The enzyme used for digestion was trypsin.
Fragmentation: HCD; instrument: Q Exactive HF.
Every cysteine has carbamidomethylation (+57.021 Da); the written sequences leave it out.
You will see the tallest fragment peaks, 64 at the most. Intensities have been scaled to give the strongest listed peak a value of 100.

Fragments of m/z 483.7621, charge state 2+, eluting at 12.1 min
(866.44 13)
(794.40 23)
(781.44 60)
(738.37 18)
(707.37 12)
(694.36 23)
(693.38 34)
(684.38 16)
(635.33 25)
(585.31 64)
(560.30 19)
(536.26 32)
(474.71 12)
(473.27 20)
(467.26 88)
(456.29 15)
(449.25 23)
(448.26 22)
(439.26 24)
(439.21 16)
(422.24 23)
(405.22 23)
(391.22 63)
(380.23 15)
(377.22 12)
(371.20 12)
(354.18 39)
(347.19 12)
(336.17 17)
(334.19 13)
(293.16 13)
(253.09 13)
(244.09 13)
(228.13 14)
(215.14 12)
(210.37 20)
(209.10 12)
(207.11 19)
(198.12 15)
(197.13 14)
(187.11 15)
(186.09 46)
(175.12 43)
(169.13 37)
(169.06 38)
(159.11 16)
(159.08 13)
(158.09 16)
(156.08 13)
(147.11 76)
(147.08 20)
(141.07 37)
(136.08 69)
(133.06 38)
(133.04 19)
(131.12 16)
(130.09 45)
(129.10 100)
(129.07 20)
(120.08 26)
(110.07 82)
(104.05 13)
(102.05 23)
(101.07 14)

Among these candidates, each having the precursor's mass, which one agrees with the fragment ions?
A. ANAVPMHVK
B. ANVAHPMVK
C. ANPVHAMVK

Selected: C, ANPVHAMVK. Matched b and y ions: 4 for A, 5 for B and 9 for C.

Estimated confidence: secure
Ions assigned: 104.05 = imm(M), 110.07 = imm(H), 129.10 = y1-H2O, 130.09 = y1-NH3, 147.11 = y1, 158.09 = a2, 169.06 = b2-NH3, 186.09 = b2, 293.16 = y5++, 334.19 = y6-NH3++, 377.22 = y3, 391.22 = y7++, 405.22 = internal-PVHA, 439.21 = internal-VHAM, 448.26 = y4, 536.26 = internal-PVHAM, 585.31 = y5, 635.33 = internal-PVHAMV, 684.38 = y6, 781.44 = y7